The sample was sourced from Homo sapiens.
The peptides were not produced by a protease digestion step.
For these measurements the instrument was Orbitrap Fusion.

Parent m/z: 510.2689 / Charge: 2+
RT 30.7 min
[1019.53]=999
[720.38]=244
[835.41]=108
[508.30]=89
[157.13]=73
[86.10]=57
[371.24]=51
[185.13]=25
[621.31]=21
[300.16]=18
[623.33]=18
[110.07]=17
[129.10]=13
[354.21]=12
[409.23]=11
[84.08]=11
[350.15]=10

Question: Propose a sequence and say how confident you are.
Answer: ALDPDHPRV
Match confidence: 0.99

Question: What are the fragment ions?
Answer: L/I immonium = 86.10; H immonium = 110.07; a2 = 157.13; b2 = 185.13; b3 = 300.16; internal-PDH = 350.15; y3-NH3 = 354.21; y3 = 371.24; y4 = 508.30; y5 = 623.33; y6 = 720.38; y7 = 835.41; prec = 1019.53

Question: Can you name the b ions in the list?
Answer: b2 and b3.

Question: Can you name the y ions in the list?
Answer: y3, y4, y5, y6 and y7.

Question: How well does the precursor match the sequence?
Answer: +3.6 ppm, based on a calculated m/z of 510.2671.

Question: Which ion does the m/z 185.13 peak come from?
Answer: The ion b2 accounts for m/z 185.13: the first 2 residues (AL), charge 1+.